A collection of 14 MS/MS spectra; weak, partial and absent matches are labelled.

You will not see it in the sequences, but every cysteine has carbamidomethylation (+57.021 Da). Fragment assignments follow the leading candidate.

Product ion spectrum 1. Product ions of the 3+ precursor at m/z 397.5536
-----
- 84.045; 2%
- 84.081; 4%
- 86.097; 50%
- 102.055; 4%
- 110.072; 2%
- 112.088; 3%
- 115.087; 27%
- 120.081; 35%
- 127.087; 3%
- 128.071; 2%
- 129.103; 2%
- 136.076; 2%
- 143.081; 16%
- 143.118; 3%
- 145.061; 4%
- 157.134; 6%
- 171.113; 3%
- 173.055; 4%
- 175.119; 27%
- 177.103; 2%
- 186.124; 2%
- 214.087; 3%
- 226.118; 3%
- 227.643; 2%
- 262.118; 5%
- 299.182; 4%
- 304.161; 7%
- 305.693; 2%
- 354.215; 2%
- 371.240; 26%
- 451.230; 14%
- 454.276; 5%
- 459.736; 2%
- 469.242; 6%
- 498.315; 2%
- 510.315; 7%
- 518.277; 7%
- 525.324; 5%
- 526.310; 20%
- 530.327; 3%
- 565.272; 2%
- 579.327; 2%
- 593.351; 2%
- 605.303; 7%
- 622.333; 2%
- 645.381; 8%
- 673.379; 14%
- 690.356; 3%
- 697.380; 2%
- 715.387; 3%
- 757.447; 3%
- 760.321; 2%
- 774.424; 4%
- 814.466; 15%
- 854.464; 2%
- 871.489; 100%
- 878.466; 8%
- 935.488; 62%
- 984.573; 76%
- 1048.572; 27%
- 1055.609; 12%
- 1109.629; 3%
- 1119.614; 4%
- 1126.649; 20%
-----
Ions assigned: none
Potential peptides: unidentified

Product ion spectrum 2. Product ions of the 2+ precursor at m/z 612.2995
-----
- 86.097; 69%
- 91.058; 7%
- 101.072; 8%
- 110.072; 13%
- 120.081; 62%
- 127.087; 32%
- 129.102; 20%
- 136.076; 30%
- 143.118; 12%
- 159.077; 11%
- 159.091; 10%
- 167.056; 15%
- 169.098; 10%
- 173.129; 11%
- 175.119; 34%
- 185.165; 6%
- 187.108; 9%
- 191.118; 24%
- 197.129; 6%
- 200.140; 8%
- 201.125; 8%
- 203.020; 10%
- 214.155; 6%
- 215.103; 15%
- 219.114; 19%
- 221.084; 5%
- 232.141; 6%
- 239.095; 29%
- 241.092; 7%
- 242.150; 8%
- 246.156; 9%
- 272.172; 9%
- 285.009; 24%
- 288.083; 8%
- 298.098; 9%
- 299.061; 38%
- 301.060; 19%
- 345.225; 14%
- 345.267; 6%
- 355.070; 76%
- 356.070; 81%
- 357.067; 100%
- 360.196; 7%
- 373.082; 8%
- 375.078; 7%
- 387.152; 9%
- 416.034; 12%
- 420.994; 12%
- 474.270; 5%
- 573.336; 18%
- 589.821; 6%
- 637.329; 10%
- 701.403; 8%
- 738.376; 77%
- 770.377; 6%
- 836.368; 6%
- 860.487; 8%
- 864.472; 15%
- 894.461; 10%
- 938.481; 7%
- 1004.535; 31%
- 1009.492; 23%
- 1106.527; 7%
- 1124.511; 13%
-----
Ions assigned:
ion	m/z
Imm-L/I	86.097
Imm-Y	136.076
y1	175.119
a2	187.108
b2	215.103
internal DDG	288.083
y3	345.225
b4	387.152
y4	474.270
y5	637.329
y6	738.376
y8	894.461
y9	1009.492
y10-H2O	1106.527
y10	1124.511
Potential peptides:
#1 VDDGVTYEGLR: 99%
Mods: none; Formula: C52H82N14O20

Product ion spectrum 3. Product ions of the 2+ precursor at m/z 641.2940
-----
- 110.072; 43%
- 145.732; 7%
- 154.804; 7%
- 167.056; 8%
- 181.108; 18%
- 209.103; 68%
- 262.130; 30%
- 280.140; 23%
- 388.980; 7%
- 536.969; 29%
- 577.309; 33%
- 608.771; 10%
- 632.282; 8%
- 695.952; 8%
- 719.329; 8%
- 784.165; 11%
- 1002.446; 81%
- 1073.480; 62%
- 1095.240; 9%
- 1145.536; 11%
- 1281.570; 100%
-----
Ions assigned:
ion	m/z
Imm-H	110.072
a2	181.108
b2	209.103
b3-H2O	262.130
b3	280.140
prec-H2O++	632.282
y7	719.329
y10	1002.446
y11	1073.480
prec	1281.570
Potential peptides:
#1 HAAPADAAESEGR: 90%
Mods: none; Formula: C51H80N18O21; Protein: TerC family protein (ALP65_00301, A0A0D7MTM5)

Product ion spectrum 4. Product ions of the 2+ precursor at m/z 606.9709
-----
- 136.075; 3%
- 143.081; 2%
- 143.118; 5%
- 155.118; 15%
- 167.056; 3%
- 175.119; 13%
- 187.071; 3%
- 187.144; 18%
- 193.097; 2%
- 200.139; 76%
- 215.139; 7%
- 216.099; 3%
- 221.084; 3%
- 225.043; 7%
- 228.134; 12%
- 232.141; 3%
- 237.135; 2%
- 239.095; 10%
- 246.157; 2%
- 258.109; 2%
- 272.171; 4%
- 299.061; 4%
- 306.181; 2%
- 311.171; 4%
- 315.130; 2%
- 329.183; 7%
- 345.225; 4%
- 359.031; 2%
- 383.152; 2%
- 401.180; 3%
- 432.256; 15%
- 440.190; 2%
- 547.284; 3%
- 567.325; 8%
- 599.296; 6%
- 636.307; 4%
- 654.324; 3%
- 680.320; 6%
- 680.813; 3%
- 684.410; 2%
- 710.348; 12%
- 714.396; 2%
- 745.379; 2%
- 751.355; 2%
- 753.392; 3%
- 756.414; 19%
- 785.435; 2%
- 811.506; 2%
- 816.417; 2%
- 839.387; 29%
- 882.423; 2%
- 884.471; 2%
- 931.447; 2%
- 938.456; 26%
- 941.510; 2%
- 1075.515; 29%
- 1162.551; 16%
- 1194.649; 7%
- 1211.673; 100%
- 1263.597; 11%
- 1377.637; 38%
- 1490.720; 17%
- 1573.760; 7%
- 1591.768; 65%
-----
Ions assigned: none
Potential peptides: unidentified

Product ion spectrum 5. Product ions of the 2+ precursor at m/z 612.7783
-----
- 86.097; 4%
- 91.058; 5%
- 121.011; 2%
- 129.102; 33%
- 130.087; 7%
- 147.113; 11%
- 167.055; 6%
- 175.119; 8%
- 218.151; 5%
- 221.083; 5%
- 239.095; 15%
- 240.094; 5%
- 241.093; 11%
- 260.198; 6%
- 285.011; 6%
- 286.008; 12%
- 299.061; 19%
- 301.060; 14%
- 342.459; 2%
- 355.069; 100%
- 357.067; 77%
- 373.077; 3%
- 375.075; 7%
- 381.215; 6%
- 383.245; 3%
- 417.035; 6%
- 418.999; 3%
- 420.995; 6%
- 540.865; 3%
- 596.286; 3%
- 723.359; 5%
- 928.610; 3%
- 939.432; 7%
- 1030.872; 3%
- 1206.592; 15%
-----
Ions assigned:
ion	m/z
Imm-L/I	86.097
y1-H2O	129.102
y1-NH3	130.087
y1	147.113
y2	218.151
y3	381.215
y6	723.359
Potential peptides:
#1 GDTNNNDLYAK: 90%
Mods: none; Formula: C50H77N15O21; Protein: Probable ferredoxin (PA1551, Q9I3G6)

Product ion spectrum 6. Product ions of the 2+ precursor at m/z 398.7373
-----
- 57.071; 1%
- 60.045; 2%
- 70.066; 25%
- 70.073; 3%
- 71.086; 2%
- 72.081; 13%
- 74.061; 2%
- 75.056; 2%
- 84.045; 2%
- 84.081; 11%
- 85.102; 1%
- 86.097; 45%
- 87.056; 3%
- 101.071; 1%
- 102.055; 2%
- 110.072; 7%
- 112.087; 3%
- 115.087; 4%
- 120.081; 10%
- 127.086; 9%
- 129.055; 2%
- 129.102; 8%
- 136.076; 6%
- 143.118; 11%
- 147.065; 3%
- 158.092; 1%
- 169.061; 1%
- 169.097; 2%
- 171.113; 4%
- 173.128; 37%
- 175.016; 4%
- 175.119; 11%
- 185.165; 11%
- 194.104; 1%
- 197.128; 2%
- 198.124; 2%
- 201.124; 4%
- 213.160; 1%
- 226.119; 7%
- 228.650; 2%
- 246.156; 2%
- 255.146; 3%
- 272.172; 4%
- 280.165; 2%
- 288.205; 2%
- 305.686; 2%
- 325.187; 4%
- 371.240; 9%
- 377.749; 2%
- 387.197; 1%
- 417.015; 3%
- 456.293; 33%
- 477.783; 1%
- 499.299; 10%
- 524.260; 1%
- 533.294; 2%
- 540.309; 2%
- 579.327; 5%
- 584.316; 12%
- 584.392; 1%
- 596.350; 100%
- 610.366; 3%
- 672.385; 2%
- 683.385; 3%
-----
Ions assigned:
ion	m/z
a1	60.045
Imm-P	70.066
Imm-V	72.081
Imm-Q-NH3	84.045
Imm-L/I	86.097
Imm-Q	101.071
Imm-R-NH3	112.087
y1-NH3	158.092
a2	173.128
y1	175.119
internal VP	197.128
internal PQ-CO	198.124
b2	201.124
internal PQ	226.119
y2-NH3	255.146
y2	272.172
b3-H2O	280.165
internal PQV	325.187
y3	371.240
y4	499.299
y5-NH3	579.327
y5	596.350
Potential peptides:
#1 SIPQVPR: 80%
#2 something unlisted: 20%

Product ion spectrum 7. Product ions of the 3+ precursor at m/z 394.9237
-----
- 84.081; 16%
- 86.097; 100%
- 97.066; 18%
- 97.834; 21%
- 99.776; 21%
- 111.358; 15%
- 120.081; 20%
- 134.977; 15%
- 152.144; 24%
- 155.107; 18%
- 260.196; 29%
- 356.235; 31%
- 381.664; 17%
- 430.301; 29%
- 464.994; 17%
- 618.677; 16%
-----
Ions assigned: none
Potential peptides: no peptide assigned

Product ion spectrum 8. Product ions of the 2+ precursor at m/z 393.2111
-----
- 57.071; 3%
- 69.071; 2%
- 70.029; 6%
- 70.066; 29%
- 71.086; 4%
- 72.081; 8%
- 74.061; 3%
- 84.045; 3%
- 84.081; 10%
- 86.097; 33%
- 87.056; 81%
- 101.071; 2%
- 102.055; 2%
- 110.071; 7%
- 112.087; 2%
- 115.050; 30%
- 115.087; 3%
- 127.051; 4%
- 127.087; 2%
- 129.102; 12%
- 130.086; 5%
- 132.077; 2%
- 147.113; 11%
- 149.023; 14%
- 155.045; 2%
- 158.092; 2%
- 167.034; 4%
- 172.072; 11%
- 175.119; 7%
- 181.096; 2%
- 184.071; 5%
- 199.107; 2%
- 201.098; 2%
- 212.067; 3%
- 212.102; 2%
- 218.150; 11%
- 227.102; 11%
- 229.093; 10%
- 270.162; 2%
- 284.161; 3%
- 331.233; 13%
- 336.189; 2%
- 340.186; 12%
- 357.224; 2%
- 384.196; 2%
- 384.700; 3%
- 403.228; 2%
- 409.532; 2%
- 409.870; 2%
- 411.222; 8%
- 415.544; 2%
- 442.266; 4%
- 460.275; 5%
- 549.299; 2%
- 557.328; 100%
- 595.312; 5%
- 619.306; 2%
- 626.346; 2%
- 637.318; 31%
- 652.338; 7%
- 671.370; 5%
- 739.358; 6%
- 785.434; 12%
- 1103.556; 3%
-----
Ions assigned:
ion	m/z
Imm-P	70.066
Imm-E-H2O	84.045
Imm-K-NH3	84.081
Imm-L/I	86.097
a2	87.056
Imm-E	102.055
b2	115.050
y1-H2O	129.102
y1-NH3	130.086
y1	147.113
internal GN	172.072
internal PE-CO	199.107
a3	201.098
b3-NH3	212.067
internal NP	212.102
y2	218.150
internal PE	227.102
b3	229.093
y5-H2O++	270.162
y3	331.233
y6++	336.189
internal PEL	340.186
prec-NH3++	384.700
internal PELA	411.222
y4-H2O	442.266
y4	460.275
y5	557.328
y6	671.370
Potential peptides:
#1 GGNPELAK: 95%
Mods: none; Formula: C33H56N10O12; Protein: Elongation factor Ts (tsf, O82851)

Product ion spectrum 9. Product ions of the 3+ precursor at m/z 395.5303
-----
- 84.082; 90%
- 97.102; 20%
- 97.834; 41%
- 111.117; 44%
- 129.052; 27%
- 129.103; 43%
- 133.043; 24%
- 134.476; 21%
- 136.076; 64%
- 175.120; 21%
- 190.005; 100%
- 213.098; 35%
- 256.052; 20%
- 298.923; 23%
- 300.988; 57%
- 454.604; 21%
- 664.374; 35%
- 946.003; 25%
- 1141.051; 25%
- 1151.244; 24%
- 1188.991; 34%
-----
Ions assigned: none
Potential peptides: unknown

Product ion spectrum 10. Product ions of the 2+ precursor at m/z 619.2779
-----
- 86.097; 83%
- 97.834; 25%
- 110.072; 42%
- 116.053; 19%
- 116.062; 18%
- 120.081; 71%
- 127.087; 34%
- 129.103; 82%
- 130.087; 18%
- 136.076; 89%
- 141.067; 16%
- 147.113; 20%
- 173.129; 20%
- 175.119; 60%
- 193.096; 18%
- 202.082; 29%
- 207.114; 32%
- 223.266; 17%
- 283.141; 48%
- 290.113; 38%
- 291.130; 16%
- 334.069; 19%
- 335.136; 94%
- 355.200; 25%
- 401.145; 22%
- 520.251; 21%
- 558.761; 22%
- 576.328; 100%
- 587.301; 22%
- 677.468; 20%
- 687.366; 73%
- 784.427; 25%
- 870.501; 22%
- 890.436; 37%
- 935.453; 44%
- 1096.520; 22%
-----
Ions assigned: none
Potential peptides: no confident match

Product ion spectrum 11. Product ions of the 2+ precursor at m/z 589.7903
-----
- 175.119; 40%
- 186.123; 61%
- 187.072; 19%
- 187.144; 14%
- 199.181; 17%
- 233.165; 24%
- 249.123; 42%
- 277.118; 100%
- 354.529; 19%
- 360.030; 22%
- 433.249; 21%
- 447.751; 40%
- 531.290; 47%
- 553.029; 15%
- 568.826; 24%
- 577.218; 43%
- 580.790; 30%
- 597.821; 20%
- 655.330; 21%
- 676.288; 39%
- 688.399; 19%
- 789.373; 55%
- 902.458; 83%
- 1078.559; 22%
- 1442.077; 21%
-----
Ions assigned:
ion	m/z
y1	175.119
a2	249.123
b2	277.118
y5	577.218
y6	676.288
y7	789.373
y8	902.458
Potential peptides:
#1 FEILVDDGDR: 90%
Mods: none; Formula: C51H79N13O19

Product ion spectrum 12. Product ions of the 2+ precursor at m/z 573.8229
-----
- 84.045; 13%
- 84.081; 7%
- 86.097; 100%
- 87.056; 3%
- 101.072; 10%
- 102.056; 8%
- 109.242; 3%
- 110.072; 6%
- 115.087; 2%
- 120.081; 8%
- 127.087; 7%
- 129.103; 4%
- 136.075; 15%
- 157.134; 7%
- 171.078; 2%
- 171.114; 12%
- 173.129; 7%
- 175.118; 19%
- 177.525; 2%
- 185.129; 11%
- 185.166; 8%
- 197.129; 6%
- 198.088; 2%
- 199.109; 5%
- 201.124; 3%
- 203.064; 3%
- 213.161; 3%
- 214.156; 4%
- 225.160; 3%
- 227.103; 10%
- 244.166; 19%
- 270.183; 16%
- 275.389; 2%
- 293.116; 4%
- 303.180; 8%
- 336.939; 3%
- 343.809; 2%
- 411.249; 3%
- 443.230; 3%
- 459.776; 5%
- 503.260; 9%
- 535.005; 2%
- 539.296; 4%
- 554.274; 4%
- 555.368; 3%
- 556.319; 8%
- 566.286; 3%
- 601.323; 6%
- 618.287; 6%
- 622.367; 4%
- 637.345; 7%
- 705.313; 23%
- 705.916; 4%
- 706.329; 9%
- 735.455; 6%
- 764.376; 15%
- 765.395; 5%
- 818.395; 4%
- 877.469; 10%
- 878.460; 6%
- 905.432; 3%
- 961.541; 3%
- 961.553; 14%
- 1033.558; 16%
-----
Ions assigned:
ion	m/z
Imm-E-H2O	84.045
Imm-K-NH3	84.081
Imm-L/I	86.097
Imm-E	102.056
y1-H2O	129.103
Imm-Y	136.075
b2	171.114
y2	244.166
b3	270.183
y5	601.323
y6	764.376
y7	877.469
y9	1033.558
Potential peptides:
#1 IGVLYEVEPK: 85%
#2 something unlisted: 15%
Mods: none; Formula: C54H87N11O16; Protein: ABC transporter permease subunit (DT376_07725, A0A0C6F1E7)

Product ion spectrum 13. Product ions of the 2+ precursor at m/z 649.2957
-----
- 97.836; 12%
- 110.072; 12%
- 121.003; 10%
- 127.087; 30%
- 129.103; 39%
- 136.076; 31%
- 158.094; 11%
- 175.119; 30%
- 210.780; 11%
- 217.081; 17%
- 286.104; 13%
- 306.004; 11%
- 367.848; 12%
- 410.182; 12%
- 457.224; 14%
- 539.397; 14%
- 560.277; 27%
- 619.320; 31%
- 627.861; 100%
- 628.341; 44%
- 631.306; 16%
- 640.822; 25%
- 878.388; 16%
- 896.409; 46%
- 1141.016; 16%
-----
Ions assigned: none
Potential peptides: none found

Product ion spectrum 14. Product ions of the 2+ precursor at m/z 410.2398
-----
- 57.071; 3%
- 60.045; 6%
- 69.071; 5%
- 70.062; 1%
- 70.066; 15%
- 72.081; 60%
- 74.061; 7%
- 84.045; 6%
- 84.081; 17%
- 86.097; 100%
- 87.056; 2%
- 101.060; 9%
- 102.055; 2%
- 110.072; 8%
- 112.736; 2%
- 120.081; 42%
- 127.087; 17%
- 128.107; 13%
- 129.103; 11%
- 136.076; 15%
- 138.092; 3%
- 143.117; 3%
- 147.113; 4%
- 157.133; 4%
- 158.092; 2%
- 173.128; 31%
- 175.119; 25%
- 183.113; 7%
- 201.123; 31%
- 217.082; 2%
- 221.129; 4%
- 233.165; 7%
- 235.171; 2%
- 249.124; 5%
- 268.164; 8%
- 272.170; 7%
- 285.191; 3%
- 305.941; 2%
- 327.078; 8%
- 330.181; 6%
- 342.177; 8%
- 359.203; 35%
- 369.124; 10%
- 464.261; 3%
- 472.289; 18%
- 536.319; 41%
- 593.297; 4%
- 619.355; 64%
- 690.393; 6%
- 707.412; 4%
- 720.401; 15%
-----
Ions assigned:
ion	m/z
Imm-S	60.045
Imm-P	70.066
Imm-V	72.081
Imm-T	74.061
Imm-L/I	86.097
Imm-F	120.081
y1-NH3	158.092
a2	173.128
y1	175.119
b2-H2O	183.113
b2	201.123
internal TF-CO	221.129
internal TF	249.124
b3-H2O	330.181
y3-NH3	342.177
y3	359.203
y4	472.289
y5	619.355
y6	720.401
Potential peptides:
#1 VTFLPSR: 85%
#2 something unlisted: 15%
Mods: none; Formula: C38H62N10O10; Protein: UDP-N-acetylmuramoyl-L-alanyl-D-glutamate--2,6-diaminopimelate ligase (murE, Q59650)

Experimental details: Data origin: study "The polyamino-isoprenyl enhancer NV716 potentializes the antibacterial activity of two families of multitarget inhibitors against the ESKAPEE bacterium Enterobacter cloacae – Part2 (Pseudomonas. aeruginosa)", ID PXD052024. Organism: Pseudomonas aeruginosa BWHPSA046. The peptides result from digestion with trypsin. The experiment used Q Exactive Plus as its mass spectrometer. These are deconvoluted peaks, so an ion of higher charge, the precursor included, can appear at its 1+ m/z.